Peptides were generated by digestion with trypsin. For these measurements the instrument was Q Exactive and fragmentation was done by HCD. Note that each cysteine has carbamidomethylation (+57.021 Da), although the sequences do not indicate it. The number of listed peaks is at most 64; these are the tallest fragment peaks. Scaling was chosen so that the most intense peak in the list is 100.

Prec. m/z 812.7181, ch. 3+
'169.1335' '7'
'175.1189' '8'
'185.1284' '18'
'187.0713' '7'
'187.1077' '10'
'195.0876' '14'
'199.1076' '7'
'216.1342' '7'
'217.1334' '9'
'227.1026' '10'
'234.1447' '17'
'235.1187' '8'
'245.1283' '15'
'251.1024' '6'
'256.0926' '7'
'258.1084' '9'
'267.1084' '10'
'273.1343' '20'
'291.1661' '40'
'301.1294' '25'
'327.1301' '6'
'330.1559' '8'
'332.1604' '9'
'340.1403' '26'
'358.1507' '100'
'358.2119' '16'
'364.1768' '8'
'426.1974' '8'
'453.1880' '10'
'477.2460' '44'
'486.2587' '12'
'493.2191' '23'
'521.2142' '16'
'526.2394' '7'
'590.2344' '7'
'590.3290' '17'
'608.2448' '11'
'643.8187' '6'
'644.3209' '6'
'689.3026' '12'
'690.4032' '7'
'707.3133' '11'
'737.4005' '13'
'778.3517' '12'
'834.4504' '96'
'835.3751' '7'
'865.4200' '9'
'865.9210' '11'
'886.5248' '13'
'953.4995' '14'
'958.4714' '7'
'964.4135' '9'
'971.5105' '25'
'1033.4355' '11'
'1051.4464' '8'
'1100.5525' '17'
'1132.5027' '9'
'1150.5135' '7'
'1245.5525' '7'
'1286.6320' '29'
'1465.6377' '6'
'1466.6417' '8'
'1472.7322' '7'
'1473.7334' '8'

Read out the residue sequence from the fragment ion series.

Neutral precursor mass: 2435.132 Da, from m/z 812.7181 at charge 3+.

y ladder as read from the C-terminus, with water plus a proton (19.018) as the base:
y2 234.1447: +215.1269 = possibly K + S (order not shown)
y3 291.1661: +57.0214 = G
y4 477.2460: +186.0799 = W
y5 590.3290: +113.0830 = L/I
y6 737.4005: +147.0715 = F
y7 834.4504: +97.0499 = P
y8 971.5105: +137.0601 = H
y9 1100.5525: +129.0420 = E
y10 1286.6320: +186.0795 = W
y12 1472.7322: +186.1002 = possibly S + V (order not shown)
End of the y ladder to MH+: 963.41 = a gap (residues unknown)

Reading the b ions from the N-terminus, with a proton (1.007) as the start:
b? 358.1507: +357.1434 = a gap (residues unknown)
b? 521.2142: +163.0635 = Y
b? 608.2448: +87.0306 = S
b? 707.3133: +99.0685 = V
b? 778.3517: +71.0384 = A
b? 835.3751: +57.0234 = G
b? 964.4135: +129.0384 = E
b? 1051.4464: +87.0329 = S
b? 1150.5135: +99.0671 = V
b? 1465.6377: +315.1242 = possibly E + W (order not shown)

Reading, N- to C-terminus: [357.1434]YSVAGESVWEHPFLWG[215.1269] (unresolved stretches are given as masses). L stands for leucine or isoleucine, which have the same mass.

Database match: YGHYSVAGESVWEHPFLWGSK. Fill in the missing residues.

- YGH: calculated 357.144, observed 357.1434
- SK: calculated 215.127, observed 215.1269
Peptide mass: 2435.133 Da (calculated).

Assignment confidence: 0.99
Assigned peaks:
358.1507,b3
834.4504,y7
477.2460,y4
291.1661,y3
1286.6320,y10
340.1403,b3-H2O
301.1294,internal-HY
971.5105,y8
493.2191,a4
273.1343,internal-HY-CO
1100.5525,y9
234.1447,y2
590.3290,y5
521.2142,b4
358.2119,internal-PFL
245.1283,internal-PF
953.4995,y8-H2O
195.0876,internal-GH
737.4005,y6
689.3026,b6-H2O
486.2587,y8 2+
778.3517,b7
707.3133,b6
1033.4355,b10-H2O
865.9210,y15 2+ M+1
608.2448,b5
267.1084,internal-EH
453.1880,internal-WEH
187.1077,internal-SV
964.4135,b9
1132.5027,b11-H2O
217.1334,internal-PF-CO
865.4200,y15 2+
258.1084,internal-AGE
235.1187,internal-HP
1051.4464,b10
330.1559,a3
1473.7334,y12 M+1
1466.6417,b13 M+1
187.0713,internal-GE
958.4714,y17 2+
1472.7322,y12
216.1342,y2-H2O
1150.5135,b11
590.2344,b5-H2O
835.3751,b8
644.3209,y10 2+ M+1
251.1024,internal-YS
1465.6377,b13
643.8187,y10 2+